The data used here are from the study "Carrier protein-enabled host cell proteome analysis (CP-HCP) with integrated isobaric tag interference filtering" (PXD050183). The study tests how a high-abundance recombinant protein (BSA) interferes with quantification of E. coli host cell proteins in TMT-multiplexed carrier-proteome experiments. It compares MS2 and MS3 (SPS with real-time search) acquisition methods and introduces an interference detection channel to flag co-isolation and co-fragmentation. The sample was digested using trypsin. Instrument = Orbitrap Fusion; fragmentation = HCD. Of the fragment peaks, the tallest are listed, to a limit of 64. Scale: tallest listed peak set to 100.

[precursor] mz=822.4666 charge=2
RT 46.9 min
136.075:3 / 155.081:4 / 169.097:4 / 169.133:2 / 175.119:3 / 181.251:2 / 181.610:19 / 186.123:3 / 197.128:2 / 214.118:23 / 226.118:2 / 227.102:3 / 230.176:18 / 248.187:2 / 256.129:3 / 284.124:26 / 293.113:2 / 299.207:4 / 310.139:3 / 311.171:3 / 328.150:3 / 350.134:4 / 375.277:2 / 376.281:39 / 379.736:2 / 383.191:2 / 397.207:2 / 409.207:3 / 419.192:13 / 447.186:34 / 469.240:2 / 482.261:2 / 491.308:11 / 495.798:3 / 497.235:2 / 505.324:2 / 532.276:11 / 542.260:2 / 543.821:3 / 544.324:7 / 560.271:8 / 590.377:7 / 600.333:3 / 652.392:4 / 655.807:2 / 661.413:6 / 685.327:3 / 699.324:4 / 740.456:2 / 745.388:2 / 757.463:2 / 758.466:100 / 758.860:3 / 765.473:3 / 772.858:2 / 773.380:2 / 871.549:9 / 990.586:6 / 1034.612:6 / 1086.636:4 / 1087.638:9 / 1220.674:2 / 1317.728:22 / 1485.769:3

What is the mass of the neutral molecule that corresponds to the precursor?
Result 1642.919 Da; calc: (m/z − 1.00728) × 2.

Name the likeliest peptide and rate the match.
  GGVIPGEYIPAVDK[TMT6plex] (firm)

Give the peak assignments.
Y immonium = 136.075, internal-PG = 155.081, internal-PA = 169.097, a3 = 186.123, b3 = 214.118, internal-PGE = 284.124, internal-EY = 293.113, internal-GEY = 350.134, y1 = 376.281, internal-IPGE = 397.207, internal-PGEY = 447.186, y2 = 491.308, internal-PGEYI = 560.271, y3 = 590.377, y4 = 661.413, y5-H2O = 740.456, a8 = 745.388, y5 = 758.466, b8 = 773.380, y6 = 871.549, y7 = 1034.612, y9 = 1220.674, y10 = 1317.728

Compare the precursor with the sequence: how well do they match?
Taking 822.4639 as the calculated m/z, the error equals +3.2 ppm.

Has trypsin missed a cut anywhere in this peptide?
There are none.

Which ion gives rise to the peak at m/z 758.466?
The signal at m/z 758.466 is annotated y5: the last 5 residues (PAVDK), charge 1+.